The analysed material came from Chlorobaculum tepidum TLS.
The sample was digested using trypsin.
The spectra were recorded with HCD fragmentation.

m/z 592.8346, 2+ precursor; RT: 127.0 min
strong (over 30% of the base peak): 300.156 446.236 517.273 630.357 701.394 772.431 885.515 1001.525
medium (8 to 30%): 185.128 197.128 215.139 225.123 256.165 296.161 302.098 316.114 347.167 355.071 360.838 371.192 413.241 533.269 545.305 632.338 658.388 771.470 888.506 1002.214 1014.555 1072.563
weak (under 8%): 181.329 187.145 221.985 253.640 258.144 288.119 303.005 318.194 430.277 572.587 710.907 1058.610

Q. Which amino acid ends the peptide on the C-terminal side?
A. Arginine, R.

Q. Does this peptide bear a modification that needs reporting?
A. None.

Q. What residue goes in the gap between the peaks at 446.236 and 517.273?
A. Difference 71.037, in line with alanine (A) (residue mass 71.037).

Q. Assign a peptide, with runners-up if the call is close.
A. GIELAALAVGDR
Confidence: 99%

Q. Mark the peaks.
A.
y8+: 772.431
y7+: 701.394
y5+: 517.273
b3+: 300.156
y6+: 630.357
y9+: 885.515
y4+: 446.236
y10+: 1014.555
internal-LAA: 256.165
y3+: 347.167
b4+: 413.241
Probable second peptide in the scan: IADDLLDAAIR (2+, m/z 593.33): b2+ 185.128, y4+ 430.277, y5+ 545.305, y6+ 658.388, y7+ 771.470, y9+ 1001.525, y10+ 1072.563